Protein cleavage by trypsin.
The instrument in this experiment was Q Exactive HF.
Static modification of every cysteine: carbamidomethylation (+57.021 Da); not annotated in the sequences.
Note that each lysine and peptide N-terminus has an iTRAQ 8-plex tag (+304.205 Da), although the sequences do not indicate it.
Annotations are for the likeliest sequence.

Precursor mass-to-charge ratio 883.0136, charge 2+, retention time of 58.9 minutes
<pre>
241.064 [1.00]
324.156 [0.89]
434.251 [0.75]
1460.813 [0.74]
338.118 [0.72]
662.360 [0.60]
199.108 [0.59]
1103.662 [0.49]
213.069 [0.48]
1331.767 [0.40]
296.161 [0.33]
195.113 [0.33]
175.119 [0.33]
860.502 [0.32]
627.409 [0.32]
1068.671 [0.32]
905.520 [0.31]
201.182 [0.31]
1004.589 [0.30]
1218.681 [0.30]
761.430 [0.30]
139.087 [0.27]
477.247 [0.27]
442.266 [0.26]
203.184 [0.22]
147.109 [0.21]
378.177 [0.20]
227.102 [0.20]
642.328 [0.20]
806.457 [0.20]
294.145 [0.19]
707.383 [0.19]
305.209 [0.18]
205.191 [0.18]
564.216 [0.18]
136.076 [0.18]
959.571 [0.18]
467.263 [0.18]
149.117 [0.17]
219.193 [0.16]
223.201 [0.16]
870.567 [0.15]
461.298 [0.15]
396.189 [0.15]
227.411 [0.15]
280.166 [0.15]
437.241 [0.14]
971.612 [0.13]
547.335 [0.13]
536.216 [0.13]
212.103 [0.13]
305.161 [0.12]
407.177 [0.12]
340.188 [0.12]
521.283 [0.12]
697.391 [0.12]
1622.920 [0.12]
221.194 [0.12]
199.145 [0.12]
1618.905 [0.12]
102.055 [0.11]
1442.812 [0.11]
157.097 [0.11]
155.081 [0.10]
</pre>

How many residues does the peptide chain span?
14 residues long.

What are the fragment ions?
175.119 -> y1 +R; 521.283 -> y5; 707.383 -> y7 +SV; 806.457 -> y8 +V; 905.520 -> y9 +V; 1004.589 -> y10 +V; 1103.662 -> y11 +V; 1218.681 -> y12 +D; 1331.767 -> y13 +L; 434.251 -> b1 +E; 547.335 -> b2 +L; 662.360 -> b3 +D; 761.430 -> b4 +V; 860.502 -> b5 +V; 959.571 -> b6 +V; 305.161 -> y2-NH3; 102.055 -> E immonium

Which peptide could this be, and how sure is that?
ELDVVVVSVAGAFR (0.99)

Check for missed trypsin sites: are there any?
No.

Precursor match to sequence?
The m/z calculates to 883.0117, so the error is +2.2 ppm.